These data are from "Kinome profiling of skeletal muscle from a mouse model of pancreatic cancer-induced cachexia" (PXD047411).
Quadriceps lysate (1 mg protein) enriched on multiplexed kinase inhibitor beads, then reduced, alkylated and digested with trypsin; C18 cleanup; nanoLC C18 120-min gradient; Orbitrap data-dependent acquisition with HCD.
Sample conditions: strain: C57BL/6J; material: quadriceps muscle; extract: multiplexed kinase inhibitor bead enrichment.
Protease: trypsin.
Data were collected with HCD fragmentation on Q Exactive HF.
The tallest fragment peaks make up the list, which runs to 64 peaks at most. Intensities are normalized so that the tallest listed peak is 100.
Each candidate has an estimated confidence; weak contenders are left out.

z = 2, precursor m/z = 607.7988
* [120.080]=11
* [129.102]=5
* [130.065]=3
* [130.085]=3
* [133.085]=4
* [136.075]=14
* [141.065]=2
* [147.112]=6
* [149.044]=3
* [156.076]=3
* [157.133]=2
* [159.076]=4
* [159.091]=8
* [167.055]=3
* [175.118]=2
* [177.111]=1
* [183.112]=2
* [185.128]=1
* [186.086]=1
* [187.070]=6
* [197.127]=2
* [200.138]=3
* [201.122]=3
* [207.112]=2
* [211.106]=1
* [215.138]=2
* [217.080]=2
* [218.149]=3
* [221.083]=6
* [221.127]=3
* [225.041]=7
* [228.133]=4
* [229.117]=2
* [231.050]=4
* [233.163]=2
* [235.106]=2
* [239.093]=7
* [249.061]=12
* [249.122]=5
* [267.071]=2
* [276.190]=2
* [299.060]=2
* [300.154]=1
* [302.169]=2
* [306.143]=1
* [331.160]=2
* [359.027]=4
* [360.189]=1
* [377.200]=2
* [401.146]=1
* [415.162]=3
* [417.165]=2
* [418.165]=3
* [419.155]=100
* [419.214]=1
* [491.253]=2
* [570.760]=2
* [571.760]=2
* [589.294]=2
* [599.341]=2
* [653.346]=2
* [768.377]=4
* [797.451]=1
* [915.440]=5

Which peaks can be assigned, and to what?
y1 147.112, y3 377.200, y5 653.346, y6 768.377, y7 915.440, b2 187.070, b3 300.154, y1-H2O 129.102, y1-NH3 130.085, a2 159.076, imm F 120.080, imm Y 136.075

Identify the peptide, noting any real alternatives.
* GELFDYLTEK	confident, 99%